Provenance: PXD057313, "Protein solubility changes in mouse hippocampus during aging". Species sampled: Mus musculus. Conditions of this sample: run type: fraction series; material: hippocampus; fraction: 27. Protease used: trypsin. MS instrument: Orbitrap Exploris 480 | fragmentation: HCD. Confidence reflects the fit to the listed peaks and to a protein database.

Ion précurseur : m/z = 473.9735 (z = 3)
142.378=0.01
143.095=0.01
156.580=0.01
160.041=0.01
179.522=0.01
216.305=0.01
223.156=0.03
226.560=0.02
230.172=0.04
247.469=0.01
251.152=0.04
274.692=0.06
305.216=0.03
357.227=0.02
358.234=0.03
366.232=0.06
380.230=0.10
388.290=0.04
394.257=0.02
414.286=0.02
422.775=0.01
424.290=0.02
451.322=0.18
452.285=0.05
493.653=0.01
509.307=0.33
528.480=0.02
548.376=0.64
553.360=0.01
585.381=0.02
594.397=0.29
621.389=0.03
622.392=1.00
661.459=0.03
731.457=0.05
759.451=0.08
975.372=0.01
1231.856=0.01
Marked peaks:
y1	451.32
y2	548.38
y2^2	274.69
y3	661.46
b1	452.29
b2	509.31
b3	622.39
b4	759.45
b4^2	380.23
a1	424.29
a3	594.40
a4	731.46
int(LH-CO)	223.16
int(LH)	251.15
whole tag	305.22
Best hit: [+304.2071]-FGLHLPK[+304.2071] (confidence 99%)
Theoretical neutral mass: 1418.8895 Da
Measured neutral mass: 1418.899 Da